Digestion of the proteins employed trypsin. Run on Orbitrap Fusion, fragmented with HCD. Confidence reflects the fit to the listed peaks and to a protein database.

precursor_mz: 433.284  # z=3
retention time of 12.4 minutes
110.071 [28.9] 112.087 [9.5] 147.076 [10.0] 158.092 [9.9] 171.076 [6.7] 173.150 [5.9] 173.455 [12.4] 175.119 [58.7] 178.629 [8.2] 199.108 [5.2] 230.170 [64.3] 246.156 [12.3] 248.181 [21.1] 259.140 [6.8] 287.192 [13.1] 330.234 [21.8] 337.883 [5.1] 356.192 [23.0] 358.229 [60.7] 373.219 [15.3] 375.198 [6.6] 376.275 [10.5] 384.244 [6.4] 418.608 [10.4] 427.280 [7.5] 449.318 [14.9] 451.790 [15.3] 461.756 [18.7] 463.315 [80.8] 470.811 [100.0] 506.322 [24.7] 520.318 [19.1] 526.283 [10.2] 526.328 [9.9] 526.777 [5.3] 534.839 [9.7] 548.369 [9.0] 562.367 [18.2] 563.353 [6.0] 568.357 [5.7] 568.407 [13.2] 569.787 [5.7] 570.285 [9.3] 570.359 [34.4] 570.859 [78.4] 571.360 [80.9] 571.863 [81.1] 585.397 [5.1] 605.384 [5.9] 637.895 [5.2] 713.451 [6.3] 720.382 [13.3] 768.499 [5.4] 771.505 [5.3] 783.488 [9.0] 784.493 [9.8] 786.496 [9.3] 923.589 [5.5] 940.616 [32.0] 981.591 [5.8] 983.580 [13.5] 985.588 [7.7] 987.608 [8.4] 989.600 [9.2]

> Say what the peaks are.
470.811: y6 2+, 463.315: b4 2+, 230.170: whole tag, 358.229: b1, 175.119: y1, 940.616: y6, 356.192: y3-NH3, 330.234: a1, 562.367: b6 2+, 373.219: y3, 158.092: y1-NH3, 112.087: immonium R-NH3, 427.280: p-H2O 3+, 259.140: y2-NH3, 713.451: y4-NH3, 923.589: y6-NH3

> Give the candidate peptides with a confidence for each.
* (+229.16)-QPLK(+229.16)PTR	0.95

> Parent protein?
Cylicin-2 (CYLC2, Q14093), residues 97 to 103.

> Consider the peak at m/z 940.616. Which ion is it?
mz=940.616; ion=y6; description=the last 6 residues (PLKPTR), charge 1+

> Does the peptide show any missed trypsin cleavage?
Missed cleavages: none.

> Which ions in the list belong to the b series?
b1, b4 and b6.